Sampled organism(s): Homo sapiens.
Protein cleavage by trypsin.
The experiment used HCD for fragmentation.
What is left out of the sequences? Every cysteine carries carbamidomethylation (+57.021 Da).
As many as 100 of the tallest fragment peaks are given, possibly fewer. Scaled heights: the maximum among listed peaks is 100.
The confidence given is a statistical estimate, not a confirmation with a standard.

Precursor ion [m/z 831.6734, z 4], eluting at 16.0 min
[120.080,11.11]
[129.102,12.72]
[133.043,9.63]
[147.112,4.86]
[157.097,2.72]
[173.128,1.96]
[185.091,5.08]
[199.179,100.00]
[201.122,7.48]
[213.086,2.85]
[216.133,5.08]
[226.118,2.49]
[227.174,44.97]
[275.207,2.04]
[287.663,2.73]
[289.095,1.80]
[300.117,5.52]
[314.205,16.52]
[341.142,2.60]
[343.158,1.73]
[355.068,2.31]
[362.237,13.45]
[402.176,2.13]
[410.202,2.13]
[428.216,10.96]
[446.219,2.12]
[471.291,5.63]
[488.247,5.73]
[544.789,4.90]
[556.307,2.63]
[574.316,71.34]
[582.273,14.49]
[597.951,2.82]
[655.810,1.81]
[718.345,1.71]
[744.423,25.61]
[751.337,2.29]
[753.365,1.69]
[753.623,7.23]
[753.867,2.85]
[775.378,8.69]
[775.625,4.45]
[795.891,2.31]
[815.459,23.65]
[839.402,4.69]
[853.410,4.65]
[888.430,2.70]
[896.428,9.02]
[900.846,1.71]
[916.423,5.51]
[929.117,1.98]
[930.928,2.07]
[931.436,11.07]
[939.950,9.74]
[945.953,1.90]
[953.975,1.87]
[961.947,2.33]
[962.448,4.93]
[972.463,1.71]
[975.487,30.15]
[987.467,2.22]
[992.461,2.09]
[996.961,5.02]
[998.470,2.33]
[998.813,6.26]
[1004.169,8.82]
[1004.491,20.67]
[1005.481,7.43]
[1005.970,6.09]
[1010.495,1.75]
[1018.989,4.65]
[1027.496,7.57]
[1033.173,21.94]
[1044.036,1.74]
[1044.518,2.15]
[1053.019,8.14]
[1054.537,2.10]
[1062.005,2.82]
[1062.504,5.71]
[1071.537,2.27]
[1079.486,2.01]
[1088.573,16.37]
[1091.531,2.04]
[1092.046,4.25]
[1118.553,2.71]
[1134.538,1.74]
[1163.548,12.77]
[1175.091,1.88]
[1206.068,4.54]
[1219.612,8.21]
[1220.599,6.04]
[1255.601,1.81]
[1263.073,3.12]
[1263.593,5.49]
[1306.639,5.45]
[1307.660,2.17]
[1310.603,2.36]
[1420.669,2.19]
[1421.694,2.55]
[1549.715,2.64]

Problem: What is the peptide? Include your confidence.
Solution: LISPQDCTKVYKDLLENSMLCAGIPDSKK
Confidence in the match: 99%

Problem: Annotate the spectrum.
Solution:
  129.102 y1-H2O
  133.043 immonium C(cam)
  147.112 y1
  157.097 int(SP-CO)
  173.128 int(IS-CO)
  185.091 int(SP)
  199.179 a2
  201.122 int(IS)
  213.086 int(PD)
  216.133 int(SK)
  226.118 int(PQ)
  227.174 b2
  275.207 y2
  287.663 y5(2+)
  289.095 int(CAG)
  300.117 int(PDS)
  314.205 b3
  341.142 int(PQD)
  362.237 y3
  402.176 int(LCAG)
  488.247 y9(2+)
  544.789 y10(2+)
  556.307 y5-H2O
  574.316 y5
  744.423 y7
  753.365 y26(4+)
  775.378 y14(2+)
  815.459 y8
  929.117 y24(3+)
  945.953 y17(2+)
  975.487 y9
  1004.169 y26(3+)
  1033.173 y27(3+)
  1044.036 b18-H2O(2+)
  1044.518 b18-NH3(2+)
  1053.019 b18(2+)
  1071.537 y10-NH3
  1088.573 y10
  1091.531 y19(2+)
  1118.553 b19(2+)
  1175.091 b20(2+)
  1219.612 y11
  1306.639 y12
  1310.603 b23-NH3(2+)
  1420.669 y13
  1549.715 y14